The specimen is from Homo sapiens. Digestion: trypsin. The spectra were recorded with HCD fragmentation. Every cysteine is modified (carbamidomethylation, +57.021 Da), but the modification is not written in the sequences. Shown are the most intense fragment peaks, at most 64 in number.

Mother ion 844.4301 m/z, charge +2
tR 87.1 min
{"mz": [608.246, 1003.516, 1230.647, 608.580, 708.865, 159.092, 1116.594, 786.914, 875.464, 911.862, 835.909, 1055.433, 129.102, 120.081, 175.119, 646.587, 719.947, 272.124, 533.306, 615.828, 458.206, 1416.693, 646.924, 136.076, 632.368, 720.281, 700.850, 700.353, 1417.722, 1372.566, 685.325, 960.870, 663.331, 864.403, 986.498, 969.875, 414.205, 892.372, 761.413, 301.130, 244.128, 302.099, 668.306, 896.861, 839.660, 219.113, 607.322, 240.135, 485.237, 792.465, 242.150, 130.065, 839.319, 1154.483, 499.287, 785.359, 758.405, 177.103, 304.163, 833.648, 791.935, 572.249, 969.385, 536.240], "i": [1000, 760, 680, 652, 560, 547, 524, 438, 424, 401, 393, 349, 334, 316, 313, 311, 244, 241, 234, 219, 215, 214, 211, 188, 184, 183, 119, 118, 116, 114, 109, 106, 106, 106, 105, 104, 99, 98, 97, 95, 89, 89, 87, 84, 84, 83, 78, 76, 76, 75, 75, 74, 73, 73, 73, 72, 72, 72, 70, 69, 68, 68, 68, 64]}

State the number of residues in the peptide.
14 residues.

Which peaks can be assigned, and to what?
175.119,y1
304.163,y2
533.306,y4
632.368,y5
761.413,y6
875.464,y7
1003.516,y8
1116.594,y9
1230.647,y10
615.828,y10^2
708.865,y11^2
758.405,y12^2
786.914,y13^2
272.124,b3
458.206,b4
572.249,b5
685.325,b6
986.498,y8-NH3
607.322,y10-NH3^2
700.353,y11-NH3^2
668.306,b6-NH3
244.128,a3
835.909,precursor-NH3^2
242.150,internal LQ
301.130,internal WN
485.237,internal LQNE
159.092,imm. W
700.850,y11-NH3^2 isotope

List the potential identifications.
1. DGVWNLQNEVTKER (0.99)

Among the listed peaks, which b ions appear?
b3, b4, b5 and b6.

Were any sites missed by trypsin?
The sequence shows 1: after K12.